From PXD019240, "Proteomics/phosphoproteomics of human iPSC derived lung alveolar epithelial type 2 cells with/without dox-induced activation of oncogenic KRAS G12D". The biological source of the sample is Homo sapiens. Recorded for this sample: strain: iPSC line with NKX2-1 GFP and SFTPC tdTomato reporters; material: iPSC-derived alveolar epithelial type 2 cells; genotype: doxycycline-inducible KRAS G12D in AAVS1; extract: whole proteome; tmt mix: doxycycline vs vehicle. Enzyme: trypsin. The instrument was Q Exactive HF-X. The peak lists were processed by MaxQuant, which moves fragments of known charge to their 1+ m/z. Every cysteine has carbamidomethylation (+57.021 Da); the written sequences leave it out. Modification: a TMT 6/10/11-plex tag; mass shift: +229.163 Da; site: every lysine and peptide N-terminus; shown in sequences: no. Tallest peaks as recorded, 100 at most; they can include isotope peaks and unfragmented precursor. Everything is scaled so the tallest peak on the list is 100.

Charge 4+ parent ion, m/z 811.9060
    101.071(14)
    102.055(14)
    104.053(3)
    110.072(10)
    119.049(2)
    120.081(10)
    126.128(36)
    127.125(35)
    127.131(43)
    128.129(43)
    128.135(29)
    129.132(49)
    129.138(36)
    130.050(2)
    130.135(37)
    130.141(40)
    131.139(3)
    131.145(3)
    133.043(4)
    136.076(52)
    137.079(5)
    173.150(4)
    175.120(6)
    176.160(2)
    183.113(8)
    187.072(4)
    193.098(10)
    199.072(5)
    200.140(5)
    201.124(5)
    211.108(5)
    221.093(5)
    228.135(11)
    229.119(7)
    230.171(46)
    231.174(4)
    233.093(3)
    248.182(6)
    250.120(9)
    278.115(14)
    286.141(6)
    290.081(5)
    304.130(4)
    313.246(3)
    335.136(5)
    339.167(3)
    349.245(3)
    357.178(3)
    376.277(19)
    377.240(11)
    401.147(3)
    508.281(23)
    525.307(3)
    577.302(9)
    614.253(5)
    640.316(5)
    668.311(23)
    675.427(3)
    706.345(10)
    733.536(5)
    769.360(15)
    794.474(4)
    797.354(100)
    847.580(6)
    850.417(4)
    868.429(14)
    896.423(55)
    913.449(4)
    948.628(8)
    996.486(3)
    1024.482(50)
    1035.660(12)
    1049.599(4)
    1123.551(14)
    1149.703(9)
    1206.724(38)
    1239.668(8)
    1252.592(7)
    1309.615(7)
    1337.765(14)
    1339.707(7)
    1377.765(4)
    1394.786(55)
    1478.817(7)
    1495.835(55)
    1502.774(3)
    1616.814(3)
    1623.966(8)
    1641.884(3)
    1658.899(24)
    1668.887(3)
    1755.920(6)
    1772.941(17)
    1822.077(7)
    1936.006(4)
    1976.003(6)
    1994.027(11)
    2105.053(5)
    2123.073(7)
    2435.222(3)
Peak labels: b4 at 797.354, b5 at 896.423, y9 at 1394.786, y10 at 1495.835, Imm-Y at 136.076, b6 at 1024.482, reporter ion at 129.132, tag ion at 230.171, reporter ion at 127.131, reporter ion at 128.129, reporter ion at 130.141, y7 at 1206.724, reporter ion at 130.135, reporter ion at 129.138, reporter ion at 126.128, reporter ion at 127.125, reporter ion at 128.135, y11 at 1658.899, b2 at 508.281, b3 at 668.311, y1 at 376.277, y12 at 1772.941, a4 at 769.360, y8 at 1337.765, b7 at 1123.551, a5 at 868.429, Imm-Q at 101.071, internal YN at 278.115, Imm-E at 102.055, y5 at 1035.660, b1 at 377.240, internal VQ at 228.135, Imm-F at 120.081, internal GY-28 at 193.098, y6 at 1149.703, internal YN-28 at 250.120, y4 at 948.628, internal EV at 229.119, b8 at 1252.592, y10-17 at 1478.817, b9 at 1309.615, y12-17 at 1755.920, y3 at 847.580, y14-17 at 1976.003, internal VEG at 286.141, internal GYN at 335.136, internal EV-28 at 201.124, internal EV-18 at 211.108, Imm-Y+i at 137.079, y2 at 733.536, internal CE at 290.081, a3 at 640.316, y15-17 at 2105.053, internal GY at 221.093, internal VQ-28 at 200.140, tag ion+i at 231.174, Imm-C(cam) at 133.043, y13 at 1936.006, internal EG at 187.072, y9-17 at 1377.765, internal EVQ-18 at 339.167, reporter ion at 131.145, a1 at 349.245, reporter ion at 131.139, y11-17 at 1641.884, internal EVQ at 357.178, Imm-M at 104.053, a6 at 996.486
Assignment: FMCEVQVEGYNYTGMGNSTNKK, confident
Theoretical neutral mass: 3243.5971 Da
Precursor mass error: -0.7 ppm
Explained intensity: 88%
Protein: ATP-dependent RNA helicase A (DHX9, Q08211)
Position in protein: 34-55
Measured neutral mass: 3243.595 Da
Order not fixed by the main ion series: none